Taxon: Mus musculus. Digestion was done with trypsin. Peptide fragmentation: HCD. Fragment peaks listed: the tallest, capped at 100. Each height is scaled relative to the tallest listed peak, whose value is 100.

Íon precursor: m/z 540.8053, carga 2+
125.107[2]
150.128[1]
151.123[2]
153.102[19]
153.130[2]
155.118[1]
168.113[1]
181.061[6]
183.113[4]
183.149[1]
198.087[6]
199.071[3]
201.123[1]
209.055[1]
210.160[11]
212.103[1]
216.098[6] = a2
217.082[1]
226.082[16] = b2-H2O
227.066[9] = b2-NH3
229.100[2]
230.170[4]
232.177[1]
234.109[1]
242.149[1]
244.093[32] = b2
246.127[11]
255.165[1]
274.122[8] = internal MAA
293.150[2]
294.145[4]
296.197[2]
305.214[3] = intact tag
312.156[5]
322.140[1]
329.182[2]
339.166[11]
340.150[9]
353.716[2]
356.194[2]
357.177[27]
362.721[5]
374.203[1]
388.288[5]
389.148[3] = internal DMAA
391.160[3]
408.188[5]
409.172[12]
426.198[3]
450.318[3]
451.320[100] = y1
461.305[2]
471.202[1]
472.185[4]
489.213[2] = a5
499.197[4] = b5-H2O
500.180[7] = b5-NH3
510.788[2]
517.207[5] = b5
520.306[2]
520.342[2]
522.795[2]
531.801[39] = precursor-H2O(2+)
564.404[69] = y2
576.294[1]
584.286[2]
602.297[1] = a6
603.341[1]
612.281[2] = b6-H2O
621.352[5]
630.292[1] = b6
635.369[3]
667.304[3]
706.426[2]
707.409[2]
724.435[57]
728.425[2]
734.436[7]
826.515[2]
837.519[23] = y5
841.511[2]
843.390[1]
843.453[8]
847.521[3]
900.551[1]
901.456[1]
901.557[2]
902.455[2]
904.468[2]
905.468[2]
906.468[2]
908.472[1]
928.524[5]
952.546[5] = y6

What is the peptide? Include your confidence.
QDMAALK(tmtpro)
Confidence in the match: probable
Other candidates: none close

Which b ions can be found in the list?
b2, b5 and b6.